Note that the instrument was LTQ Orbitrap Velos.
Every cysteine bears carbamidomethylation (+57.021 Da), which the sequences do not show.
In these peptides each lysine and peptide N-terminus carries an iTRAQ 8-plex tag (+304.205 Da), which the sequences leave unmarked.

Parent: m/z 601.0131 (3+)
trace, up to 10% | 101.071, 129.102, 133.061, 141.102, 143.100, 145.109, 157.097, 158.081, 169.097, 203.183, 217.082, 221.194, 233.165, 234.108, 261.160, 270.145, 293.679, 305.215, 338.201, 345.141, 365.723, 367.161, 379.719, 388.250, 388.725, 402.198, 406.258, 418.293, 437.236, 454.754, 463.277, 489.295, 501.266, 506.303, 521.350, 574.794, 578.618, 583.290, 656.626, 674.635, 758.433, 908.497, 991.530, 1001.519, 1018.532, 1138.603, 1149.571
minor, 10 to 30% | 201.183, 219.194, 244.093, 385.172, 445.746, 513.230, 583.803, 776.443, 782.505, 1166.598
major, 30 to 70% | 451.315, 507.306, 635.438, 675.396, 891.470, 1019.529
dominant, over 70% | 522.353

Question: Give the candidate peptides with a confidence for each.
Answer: TTPATDQFLAK (99%)

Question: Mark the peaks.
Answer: 101.071 immonium Q, 141.102 int(PA-CO), 169.097 int(PA), 217.082 int(TD), 233.165 int(FL-CO), 244.093 int(DQ), 261.160 int(FL), 270.145 int(TPA), 305.215 whole tag, 345.141 int(TDQ), 385.172 int(PATD), 406.258 b1, 451.315 y1, 489.295 b2-H2O, 507.306 b2, 513.230 int(PATDQ), 522.353 y2, 635.438 y3, 675.396 b4, 758.433 b5-H2O, 776.443 b5, 782.505 y4, 891.470 b6, 991.530 a7, 1001.519 b7-H2O, 1019.529 b7, 1138.603 a8, 1149.571 b8-NH3, 1166.598 b8

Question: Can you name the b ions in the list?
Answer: b1, b2, b4, b5, b6, b7 and b8.

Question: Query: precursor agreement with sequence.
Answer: The computed m/z is 601.0154; the error is therefore -3.8 ppm.

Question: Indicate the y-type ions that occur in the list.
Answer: y1, y2, y3 and y4.

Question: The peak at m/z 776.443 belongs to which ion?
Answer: What appears at m/z 776.443 is b5, namely the first 5 residues (TTPAT), charge 1+.